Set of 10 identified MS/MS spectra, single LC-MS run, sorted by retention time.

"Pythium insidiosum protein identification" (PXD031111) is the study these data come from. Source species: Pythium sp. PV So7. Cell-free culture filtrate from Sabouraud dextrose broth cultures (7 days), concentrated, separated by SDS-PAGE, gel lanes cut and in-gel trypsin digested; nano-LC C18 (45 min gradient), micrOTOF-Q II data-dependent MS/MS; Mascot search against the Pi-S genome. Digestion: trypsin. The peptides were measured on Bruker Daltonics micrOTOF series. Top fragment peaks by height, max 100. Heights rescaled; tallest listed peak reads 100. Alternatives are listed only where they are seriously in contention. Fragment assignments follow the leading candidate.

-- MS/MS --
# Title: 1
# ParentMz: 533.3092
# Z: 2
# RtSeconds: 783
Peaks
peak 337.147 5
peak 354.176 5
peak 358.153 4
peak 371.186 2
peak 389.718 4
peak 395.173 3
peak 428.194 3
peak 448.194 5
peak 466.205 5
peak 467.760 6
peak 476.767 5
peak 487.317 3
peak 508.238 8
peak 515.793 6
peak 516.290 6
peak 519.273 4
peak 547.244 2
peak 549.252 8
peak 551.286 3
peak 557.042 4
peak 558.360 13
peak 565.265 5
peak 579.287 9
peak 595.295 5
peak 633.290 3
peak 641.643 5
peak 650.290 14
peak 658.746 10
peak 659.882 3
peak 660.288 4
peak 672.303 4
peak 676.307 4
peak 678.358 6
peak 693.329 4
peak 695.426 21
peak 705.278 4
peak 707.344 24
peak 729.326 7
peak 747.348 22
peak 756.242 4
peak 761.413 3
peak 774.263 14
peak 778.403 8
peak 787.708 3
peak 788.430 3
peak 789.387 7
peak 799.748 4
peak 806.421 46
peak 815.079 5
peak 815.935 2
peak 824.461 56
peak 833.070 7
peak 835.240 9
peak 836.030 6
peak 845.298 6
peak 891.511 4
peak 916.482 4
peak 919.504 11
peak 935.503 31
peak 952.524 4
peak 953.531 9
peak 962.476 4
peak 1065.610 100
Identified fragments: 487.317 -> y_4, 558.360 -> y_5, 695.426 -> y_6, 824.461 -> y_7, 952.524 -> y_8, 476.767 -> y_8(2+), 371.186 -> b_3, 579.287 -> b_5, 707.344 -> b_6, 354.176 -> b_6(2+), 806.421 -> b_7, 919.504 -> b_8, 935.503 -> y_8-NH3, 467.760 -> y_8-H2O(2+), 789.387 -> b_7-NH3, 1065.610 -> precursor, 466.205 -> internal QEHA
First choice: LQEHAQVIK
Estimated confidence: high, 99%
Modifications: none
Share of listed intensity explained: 57%
Order not shown by the fragments: none

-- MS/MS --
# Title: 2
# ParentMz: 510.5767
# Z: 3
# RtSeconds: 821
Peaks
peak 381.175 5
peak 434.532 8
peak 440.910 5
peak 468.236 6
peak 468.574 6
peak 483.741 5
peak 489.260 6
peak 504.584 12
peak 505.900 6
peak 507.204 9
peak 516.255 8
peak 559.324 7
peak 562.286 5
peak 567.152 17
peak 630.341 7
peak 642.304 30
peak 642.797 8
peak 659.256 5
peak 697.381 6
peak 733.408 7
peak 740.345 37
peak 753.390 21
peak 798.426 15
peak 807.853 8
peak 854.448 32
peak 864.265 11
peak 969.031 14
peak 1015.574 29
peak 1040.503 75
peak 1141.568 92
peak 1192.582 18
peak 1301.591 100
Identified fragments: 559.324 -> y_5, 753.390 -> y_7, 854.448 -> y_8, 1040.503 -> y_10, 1141.568 -> y_11, 1301.591 -> y_12, 434.532 -> y_12(3+), 483.741 -> y_9-NH3(2+), 562.286 -> y_11-H2O(2+), 642.304 -> y_12-H2O(2+), 642.797 -> y_12-NH3(2+)
First choice: EVC[Carbamidomethyl]TGETGHAEAIR
Estimated confidence: fairly high, 90%
Modifications: carbamidomethylation on C3
Share of listed intensity explained: 62%
Order not shown by the fragments: E1-V2, G5-E6, G8-H9, A10-R14

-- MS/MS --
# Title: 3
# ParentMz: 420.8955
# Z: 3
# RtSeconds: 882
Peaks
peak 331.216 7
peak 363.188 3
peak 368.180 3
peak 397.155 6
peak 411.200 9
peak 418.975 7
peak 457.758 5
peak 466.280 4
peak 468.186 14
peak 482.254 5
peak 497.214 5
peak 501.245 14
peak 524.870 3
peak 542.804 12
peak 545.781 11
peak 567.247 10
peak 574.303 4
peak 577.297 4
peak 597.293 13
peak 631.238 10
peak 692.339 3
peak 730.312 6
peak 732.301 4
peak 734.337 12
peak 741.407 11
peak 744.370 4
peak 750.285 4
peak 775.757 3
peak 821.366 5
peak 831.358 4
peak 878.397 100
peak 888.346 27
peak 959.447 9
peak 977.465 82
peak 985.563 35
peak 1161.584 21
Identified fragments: 482.254 -> y_4, 597.293 -> y_5, 734.337 -> y_6, 821.366 -> y_7, 411.200 -> y_7(2+), 878.397 -> y_8, 977.465 -> y_9, 545.781 -> y_10(2+), 1161.584 -> y_11, 959.447 -> y_9-H2O
First choice: VAIVGSHDAYTK
Estimated confidence: high, 99%
Modifications: none
Share of listed intensity explained: 56%
Protein match: Thioredoxin domain-containing protein (P43SY_003096, A0AAD5QEF7)
Order not shown by the fragments: A9-K12

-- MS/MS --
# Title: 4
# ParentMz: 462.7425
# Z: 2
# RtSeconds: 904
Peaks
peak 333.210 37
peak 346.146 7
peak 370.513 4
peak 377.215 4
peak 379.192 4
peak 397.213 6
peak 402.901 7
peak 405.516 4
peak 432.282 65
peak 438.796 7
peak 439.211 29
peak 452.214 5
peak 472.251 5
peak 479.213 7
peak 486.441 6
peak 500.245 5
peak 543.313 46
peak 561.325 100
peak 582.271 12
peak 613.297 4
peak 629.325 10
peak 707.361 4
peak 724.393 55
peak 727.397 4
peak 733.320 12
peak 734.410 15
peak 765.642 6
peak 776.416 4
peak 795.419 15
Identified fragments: 333.210 -> y_3, 432.282 -> y_4, 561.325 -> y_5, 724.393 -> y_6, 795.419 -> y_7, 543.313 -> y_5-H2O, 707.361 -> y_6-NH3, 346.146 -> b_3-H2O, 479.213 -> internal YEVS
First choice: EAYEVSVK
Estimated confidence: high, 99%
Modifications: none
Share of listed intensity explained: 69%
Protein match: 4-hydroxyphenylpyruvate dioxygenase (P43SY_003425, A0AAD5LL67)
Order not shown by the fragments: S6-K8

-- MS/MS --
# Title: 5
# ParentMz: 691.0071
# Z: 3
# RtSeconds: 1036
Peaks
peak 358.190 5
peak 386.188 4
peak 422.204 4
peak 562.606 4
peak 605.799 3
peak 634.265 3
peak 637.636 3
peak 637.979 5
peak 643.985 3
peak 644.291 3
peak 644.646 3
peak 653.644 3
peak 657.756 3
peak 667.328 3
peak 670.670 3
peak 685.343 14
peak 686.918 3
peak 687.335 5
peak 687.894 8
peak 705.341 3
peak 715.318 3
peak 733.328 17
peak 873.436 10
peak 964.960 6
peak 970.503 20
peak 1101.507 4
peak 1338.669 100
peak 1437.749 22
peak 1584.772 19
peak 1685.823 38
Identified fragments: 873.436 -> y_7, 970.503 -> y_8, 1338.669 -> y_12, 1437.749 -> y_13, 1584.772 -> y_14, 1685.823 -> y_15, 964.960 -> y_17(2+), 667.328 -> y_18(3+), 386.188 -> b_4, 634.265 -> b_6, 733.328 -> b_7, 1101.507 -> b_11, 715.318 -> b_7-H2O, 358.190 -> a_4, 705.341 -> a_7
First choice: AAGWTM[Oxidation]VPPSSPPTDEQRK
Estimated confidence: fairly high, 90%
Modifications: oxidation on M6
Share of listed intensity explained: 79%
Protein match: Elicitin (P43SY_003512, A0AAD5L9D0)
Order not shown by the fragments: G3-W4, P8-S11, P13-K19

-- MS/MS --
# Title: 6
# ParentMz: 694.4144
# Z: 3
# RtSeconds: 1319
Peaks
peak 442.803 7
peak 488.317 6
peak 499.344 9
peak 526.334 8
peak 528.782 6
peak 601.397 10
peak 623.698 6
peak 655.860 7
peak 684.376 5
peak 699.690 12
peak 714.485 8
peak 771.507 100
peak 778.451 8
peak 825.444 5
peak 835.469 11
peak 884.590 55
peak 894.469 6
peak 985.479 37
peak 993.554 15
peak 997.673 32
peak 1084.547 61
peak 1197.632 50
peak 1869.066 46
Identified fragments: 488.317 -> y_4, 601.397 -> y_5, 778.451 -> y_14(2+), 835.469 -> y_15(2+), 1869.066 -> y_17, 526.334 -> b_5, 825.444 -> b_8, 985.479 -> b_9
First choice: VLAKNPSDC[Carbamidomethyl]LLLGVLNVKK
Estimated confidence: fairly high, 90%
Modifications: carbamidomethylation on C9
Share of listed intensity explained: 26%
Protein match: Elicitin (P43SY_003512, A0AAD5L9D0)
Order not shown by the fragments: V1-L2, A3-K4, P6-D8, L10-V14, N16-K19

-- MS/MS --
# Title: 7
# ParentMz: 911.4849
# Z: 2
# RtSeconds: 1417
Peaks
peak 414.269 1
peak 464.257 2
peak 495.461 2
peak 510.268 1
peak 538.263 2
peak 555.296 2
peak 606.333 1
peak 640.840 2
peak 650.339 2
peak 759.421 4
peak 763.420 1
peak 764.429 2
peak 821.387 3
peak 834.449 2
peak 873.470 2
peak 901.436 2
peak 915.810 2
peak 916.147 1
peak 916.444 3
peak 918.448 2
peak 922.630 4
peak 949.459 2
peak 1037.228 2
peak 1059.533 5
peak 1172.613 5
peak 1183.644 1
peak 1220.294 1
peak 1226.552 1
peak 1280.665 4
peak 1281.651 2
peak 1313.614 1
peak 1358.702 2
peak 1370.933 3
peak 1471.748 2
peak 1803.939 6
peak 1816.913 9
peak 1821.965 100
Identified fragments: 873.470 -> y_8, 1059.533 -> y_10, 1172.613 -> y_11, 1358.702 -> y_12, 464.257 -> b_4, 650.339 -> b_5, 763.420 -> b_6, 834.449 -> b_7
First choice: HNVLWIADEVQTGLAR
Estimated confidence: fairly high, 90%
Modifications: none
Share of listed intensity explained: 11%
Protein match: Ornithine aminotransferase (P43SY_003138, A0AAD5LEA6)
Order not shown by the fragments: H1-L4, E9-R16

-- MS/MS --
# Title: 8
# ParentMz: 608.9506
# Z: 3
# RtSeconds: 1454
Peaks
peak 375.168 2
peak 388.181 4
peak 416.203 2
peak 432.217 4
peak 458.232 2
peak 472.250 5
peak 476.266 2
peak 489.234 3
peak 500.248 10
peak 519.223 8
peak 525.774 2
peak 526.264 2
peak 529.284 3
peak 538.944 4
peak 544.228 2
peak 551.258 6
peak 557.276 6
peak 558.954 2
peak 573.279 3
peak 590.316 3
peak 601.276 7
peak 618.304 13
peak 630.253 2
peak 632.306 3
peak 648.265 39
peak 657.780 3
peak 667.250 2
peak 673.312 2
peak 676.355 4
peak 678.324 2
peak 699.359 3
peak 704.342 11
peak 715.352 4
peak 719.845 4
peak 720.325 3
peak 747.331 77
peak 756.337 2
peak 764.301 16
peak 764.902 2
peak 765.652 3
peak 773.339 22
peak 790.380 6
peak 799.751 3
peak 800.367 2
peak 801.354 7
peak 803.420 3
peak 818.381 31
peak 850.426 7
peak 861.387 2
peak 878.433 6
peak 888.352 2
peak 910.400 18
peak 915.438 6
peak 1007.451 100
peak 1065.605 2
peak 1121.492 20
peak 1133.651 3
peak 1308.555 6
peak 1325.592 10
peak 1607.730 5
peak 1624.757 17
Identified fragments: 519.223 -> y_4, 648.265 -> y_5, 747.331 -> y_6, 910.400 -> y_7, 1007.451 -> y_8, 1121.492 -> y_9, 1325.592 -> y_11, 719.845 -> y_12(2+), 1624.757 -> y_13, 500.248 -> b_4, 557.276 -> b_5, 704.342 -> b_6, 818.381 -> b_7, 915.438 -> b_8, 630.253 -> y_5-H2O, 1308.555 -> y_11-NH3, 1607.730 -> y_13-NH3, 800.367 -> b_7-H2O, 801.354 -> b_7-NH3, 375.168 -> internal NPY, 489.234 -> internal PYVE
First choice: AEWLGFNPYVEC[Carbamidomethyl]DPK
Estimated confidence: high, 99%
Modifications: carbamidomethylation on C12
Share of listed intensity explained: 69%
Protein match: 1,3-beta-glucanosyltransferase (P43SY_004664, A0AAD5M1V6)
Order not shown by the fragments: A1-E2, C12-K15

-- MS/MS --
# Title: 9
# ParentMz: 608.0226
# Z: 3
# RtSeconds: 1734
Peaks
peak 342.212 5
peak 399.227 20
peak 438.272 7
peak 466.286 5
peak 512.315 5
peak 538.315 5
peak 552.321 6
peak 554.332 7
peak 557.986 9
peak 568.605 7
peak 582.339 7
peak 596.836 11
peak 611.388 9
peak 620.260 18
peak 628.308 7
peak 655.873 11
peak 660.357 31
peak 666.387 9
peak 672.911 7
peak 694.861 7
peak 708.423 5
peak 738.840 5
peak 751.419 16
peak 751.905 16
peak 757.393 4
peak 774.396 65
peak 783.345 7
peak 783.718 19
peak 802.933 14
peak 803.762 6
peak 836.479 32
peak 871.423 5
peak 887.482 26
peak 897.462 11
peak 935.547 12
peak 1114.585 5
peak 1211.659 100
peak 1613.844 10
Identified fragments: 660.357 -> y_6, 774.396 -> y_7, 887.482 -> y_8, 1211.659 -> y_12, 655.873 -> y_13(2+), 399.227 -> b_4, 512.315 -> b_5, 611.388 -> b_6, 708.423 -> b_7, 836.479 -> b_9, 935.547 -> b_10, 438.272 -> internal PAGVL
First choice: GLLDIVPAGVLNGEDVIK
Estimated confidence: fairly high, 90%
Modifications: none
Share of listed intensity explained: 59%
Protein match: fructose-bisphosphate aldolase (P43SY_000986, A0AAD5M1U4)
Order not shown by the fragments: G1-D4, A8-G9, G13-K18

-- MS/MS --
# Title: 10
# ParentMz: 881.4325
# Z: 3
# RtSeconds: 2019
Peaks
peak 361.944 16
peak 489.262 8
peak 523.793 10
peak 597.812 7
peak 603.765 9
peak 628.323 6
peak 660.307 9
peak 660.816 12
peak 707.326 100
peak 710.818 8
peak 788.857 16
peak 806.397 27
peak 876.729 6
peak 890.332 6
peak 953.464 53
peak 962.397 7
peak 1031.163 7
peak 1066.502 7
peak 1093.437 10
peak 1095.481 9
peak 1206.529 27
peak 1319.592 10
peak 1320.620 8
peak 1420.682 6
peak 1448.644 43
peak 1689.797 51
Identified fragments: 707.326 -> y_5, 806.397 -> y_6, 953.464 -> y_7, 597.812 -> y_9(2+), 962.397 -> b_8, 1093.437 -> b_9, 1206.529 -> b_10, 603.765 -> b_10(2+), 1319.592 -> b_11, 660.307 -> b_11(2+), 1448.644 -> b_12, 788.857 -> b_13(2+), 1689.797 -> b_14
First choice: [Gln->pyro-Glu]-QRPGDFDYMLLEQLFVPQFC[Carbamidomethyl]R
Estimated confidence: fairly high, 90%
Modifications: cyclisation to pyroglutamate on the N-terminus and carbamidomethylation on C20
Share of listed intensity explained: 77%
Protein match: Uncharacterized protein (P43SY_011761, A0AAD5LA21)
Order not shown by the fragments: Q1-Y8, P17-R21